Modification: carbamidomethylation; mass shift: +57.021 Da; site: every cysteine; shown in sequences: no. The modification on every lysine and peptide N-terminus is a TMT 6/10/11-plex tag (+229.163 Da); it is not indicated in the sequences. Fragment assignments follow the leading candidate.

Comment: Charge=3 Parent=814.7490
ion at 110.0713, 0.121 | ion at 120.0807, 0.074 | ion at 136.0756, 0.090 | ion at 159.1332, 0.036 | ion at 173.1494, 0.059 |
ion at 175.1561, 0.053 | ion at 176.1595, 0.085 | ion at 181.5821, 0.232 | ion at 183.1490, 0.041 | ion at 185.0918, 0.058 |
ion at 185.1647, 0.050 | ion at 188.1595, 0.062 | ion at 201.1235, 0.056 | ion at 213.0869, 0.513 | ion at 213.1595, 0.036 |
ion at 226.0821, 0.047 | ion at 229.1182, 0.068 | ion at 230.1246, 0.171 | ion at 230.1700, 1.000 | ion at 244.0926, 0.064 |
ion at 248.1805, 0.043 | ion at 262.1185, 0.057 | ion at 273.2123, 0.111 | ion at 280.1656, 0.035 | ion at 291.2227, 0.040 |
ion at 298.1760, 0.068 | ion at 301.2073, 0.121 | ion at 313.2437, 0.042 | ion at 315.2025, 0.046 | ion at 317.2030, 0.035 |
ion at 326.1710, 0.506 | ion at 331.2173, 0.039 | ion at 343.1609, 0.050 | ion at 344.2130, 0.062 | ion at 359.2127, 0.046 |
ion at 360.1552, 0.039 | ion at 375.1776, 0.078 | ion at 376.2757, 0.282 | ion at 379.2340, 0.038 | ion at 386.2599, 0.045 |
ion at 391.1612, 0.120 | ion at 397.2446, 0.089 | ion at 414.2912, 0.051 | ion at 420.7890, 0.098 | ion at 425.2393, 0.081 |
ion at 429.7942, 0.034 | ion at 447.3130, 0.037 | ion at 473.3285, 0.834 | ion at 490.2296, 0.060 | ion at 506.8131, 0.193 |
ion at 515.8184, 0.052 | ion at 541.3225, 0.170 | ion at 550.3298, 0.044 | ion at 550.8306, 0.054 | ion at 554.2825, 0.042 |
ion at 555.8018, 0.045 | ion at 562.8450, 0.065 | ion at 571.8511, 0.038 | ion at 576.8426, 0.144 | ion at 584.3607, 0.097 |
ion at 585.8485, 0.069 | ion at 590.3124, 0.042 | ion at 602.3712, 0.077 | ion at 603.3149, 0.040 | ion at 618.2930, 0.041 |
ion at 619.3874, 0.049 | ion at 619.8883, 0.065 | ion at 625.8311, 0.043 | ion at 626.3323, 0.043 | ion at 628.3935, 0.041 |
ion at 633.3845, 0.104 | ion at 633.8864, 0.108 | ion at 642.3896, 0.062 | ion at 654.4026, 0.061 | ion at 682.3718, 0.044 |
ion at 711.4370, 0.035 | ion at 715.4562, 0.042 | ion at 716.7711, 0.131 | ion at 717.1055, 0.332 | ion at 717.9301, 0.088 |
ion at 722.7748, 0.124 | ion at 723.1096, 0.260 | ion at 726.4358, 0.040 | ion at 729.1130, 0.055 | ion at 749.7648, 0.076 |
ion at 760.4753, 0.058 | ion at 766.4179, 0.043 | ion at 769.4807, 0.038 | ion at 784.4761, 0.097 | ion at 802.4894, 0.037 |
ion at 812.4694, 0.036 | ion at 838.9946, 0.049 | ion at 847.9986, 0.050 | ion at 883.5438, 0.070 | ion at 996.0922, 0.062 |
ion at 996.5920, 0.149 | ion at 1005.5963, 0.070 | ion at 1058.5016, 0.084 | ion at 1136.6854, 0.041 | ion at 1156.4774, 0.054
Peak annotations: {"y1 +K": 376.2757, "y2 +P": 473.3285, "y3 +E": 602.3712, "y4 +L": 715.4562, "b1 +A": 301.2073, "b2 +I": 414.2912, "b6++": 555.8018, "y3-H2O": 584.3607, "y5-H3PO4": 784.4761, "y6-H3PO4": 883.5438, "b4-H3PO4++": 420.7890, "b6-H3PO4++": 506.8131, "b7-H3PO4++": 590.3124, "b8-H3PO4++": 625.8311, "b9-H3PO4++": 682.3718, "a1": 273.2123, "whole tag": 230.1700, "b8-H3PO4++ iso1": 626.3323}
Peptide call: AIKS(ph)GDS(ph)ALVS(ph)LEPK
Confidence in the match: 0.95
Formula: C90[13C]12H178N20[15N]3O38P3
Monoisotopic mass: 2441.2230 Da
Share of listed intensity explained: 33%
Source protein: Elongation factor 1-alpha (PF3D7_1357000, Q8I0P6)
Taxon: Plasmodium falciparum
Precursor neutral mass: 2441.225 Da
Residues the ladder does not order: K3-D6, S7-S11

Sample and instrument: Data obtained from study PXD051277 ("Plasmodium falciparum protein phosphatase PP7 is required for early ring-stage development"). The sample is from Plasmodium falciparum 3D7. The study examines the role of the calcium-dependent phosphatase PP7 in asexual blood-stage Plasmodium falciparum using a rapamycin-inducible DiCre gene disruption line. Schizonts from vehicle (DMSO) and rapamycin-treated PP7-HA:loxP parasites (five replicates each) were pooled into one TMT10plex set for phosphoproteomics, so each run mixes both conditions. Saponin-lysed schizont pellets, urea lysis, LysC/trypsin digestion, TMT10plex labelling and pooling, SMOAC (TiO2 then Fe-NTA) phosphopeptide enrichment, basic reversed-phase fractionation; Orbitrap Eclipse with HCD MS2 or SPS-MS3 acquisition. Recorded for this sample: strain: 3D7 DiCre PP7-HA:loxP; material: schizonts (saponin-lysed parasite pellet); medium: RPMI 1640 with Albumax II in human erythrocytes; extract: SMOAC phosphopeptide enrichment, basic reversed-phase fractionation; tmt channels: vehicle (DMSO) vs rapamycin-induced PP7 disruption, 5 each; fraction: fraction 4. The digesting enzyme was trypsin. Which instrument and fragmentation? Orbitrap Eclipse and HCD.